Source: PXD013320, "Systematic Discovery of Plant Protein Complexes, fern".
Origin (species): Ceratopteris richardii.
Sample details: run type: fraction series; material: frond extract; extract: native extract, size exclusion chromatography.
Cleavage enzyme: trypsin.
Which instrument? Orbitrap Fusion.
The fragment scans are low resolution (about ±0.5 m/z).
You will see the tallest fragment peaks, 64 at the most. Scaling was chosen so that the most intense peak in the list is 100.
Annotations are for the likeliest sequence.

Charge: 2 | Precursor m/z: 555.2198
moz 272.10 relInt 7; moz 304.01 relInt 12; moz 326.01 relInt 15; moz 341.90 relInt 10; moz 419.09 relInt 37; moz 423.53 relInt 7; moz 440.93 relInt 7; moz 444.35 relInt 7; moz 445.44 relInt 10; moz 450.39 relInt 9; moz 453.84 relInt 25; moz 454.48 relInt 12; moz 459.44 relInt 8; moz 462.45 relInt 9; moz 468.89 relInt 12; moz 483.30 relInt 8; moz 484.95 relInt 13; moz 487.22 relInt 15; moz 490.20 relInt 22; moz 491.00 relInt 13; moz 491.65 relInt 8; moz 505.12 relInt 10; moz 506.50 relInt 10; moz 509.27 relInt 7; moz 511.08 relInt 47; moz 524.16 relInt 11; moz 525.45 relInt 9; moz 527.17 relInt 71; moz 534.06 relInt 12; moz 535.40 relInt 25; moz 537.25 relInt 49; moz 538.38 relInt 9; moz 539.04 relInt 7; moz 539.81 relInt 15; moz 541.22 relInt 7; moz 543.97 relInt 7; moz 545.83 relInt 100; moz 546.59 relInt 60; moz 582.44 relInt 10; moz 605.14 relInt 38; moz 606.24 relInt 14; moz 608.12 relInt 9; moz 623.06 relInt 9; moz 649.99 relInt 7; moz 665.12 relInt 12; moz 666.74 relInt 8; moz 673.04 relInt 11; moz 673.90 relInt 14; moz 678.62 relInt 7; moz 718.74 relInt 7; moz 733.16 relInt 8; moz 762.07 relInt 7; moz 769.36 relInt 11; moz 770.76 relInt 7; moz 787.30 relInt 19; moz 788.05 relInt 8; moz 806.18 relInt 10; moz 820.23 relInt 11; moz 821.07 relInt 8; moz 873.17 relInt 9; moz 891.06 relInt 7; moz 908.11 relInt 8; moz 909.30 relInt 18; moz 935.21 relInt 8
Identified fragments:
| m/z | ion |
|---|---|
| 304.01 | y2 |
| 419.09 | y3 |
| 605.14 | y4 |
| 733.16 | y5 |
| 820.23 | y6 |
| 505.12 | b4 |
| 806.18 | b6 |
| 935.21 | b7 |
| 272.10 | b2-H2O |
| 673.04 | b5-H2O |
| 788.05 | b6-H2O |
| 545.83 | precursor-H2O++ |
| 606.24 | y4 13C |
Best hit: EC[+57.0215]SQWDER - 99%
Elemental formula: C44H64N14O18S | Calculated mass: 1108.4244 Da | Precursor error: +0.6 ppm | Intensity explained: 27% | Cleavages seen: 6 of 7 | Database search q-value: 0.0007 | Precursor neutral mass: 1108.425 Da | Residues whose order the peaks leave open: E1-C2